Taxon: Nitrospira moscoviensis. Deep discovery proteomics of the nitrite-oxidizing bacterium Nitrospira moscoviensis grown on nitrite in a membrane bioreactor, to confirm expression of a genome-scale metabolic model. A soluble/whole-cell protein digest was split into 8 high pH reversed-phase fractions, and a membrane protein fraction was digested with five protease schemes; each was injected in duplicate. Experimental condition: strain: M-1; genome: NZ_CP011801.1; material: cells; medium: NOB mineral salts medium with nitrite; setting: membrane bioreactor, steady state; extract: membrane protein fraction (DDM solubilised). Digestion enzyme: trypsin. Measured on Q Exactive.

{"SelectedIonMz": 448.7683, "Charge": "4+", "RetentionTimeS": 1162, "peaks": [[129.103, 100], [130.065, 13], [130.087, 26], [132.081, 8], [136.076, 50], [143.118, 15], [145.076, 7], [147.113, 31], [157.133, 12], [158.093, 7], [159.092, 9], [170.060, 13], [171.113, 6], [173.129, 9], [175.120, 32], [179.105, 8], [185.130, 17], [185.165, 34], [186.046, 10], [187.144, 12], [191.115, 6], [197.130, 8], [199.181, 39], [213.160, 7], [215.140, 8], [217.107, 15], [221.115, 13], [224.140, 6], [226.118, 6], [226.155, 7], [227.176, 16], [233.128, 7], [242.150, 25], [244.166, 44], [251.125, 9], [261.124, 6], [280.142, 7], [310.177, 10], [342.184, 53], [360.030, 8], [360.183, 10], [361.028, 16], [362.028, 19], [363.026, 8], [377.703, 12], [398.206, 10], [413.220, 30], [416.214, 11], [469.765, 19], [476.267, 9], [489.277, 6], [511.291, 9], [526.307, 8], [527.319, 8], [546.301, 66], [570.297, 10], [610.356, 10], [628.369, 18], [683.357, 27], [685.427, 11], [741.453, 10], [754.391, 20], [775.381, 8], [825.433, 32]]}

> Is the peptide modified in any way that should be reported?
The answer is no.

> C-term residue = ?
Residue: arginine (R).

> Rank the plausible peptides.
* VLKGETILIAAHGNSLR - very high, 99%

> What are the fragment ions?
| m/z | ion |
|---|---|
| 546.30 | y5 |
| 342.18 | y6²⁺ |
| 185.17 | a2 |
| 825.43 | y8 |
| 175.12 | y1 |
| 413.22 | y8²⁺ |
| 683.36 | y6 |
| 754.39 | y7 |
| 469.77 | y9²⁺ |
| 628.37 | b6 |
| 377.70 | y7²⁺ |
| 416.21 | int. KGET |
| 741.45 | b7 |
| 610.36 | b6-H2O |
| 526.31 | y10²⁺ |
| 527.32 | b5 |
| 213.16 | b2 |
| 280.14 | int. AAH |
| 158.09 | y1-NH3 |
| 489.28 | y4 |

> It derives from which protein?
2,3-bisphosphoglycerate-dependent phosphoglycerate mutase (gpmA, A0A0K2G771), residues 144 to 160.

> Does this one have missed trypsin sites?
1 left uncut: after K3.